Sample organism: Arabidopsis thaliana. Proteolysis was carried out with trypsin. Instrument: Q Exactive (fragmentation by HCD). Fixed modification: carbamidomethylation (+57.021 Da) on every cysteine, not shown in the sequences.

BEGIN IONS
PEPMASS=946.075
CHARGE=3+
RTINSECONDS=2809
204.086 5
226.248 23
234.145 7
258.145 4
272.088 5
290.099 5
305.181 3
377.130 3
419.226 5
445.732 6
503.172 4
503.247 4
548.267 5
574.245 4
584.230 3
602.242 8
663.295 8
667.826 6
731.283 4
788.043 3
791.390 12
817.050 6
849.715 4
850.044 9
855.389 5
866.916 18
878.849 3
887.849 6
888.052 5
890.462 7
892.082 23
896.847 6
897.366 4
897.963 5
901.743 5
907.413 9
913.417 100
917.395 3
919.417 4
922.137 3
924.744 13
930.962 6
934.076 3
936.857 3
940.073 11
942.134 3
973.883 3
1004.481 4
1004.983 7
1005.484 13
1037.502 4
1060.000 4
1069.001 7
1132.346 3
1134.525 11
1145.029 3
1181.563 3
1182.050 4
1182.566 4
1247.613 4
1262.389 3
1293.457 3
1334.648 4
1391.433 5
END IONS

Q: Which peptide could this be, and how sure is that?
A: SSDSGS(ph)VEM(ox)KPTAESLEDVKDENASK (98%)

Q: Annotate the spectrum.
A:
- y2, 234.15
- b3-H2O, 272.09
- b3, 290.10
- y3, 305.18
- b4, 377.13
- y4, 419.23
- y8++, 445.73
- b6-H3PO4, 503.17
- y9++, 503.25
- y5, 548.27
- b7-H3PO4, 602.24
- y6, 663.30
- y12++, 667.83
- b8-H3PO4, 731.28
- y7, 791.39
- y23+++, 849.72
- y23+++ iso1, 850.04
- y16++, 866.92
- y24+++, 888.05
- y8, 890.46
- precursor-H3PO4+++, 913.42
- precursor-CH4SO+++, 924.74
- y17++, 930.96
- precursor-H2O+++, 940.07
- b18++, 973.88
- y18++, 1004.48
- y18++ iso1, 1004.98
- y9, 1005.48
- y19-H2O++, 1060.00
- y19++, 1069.00
- y10, 1134.53
- y22-H3PO4++, 1181.56
- y11, 1247.61
- y12, 1334.65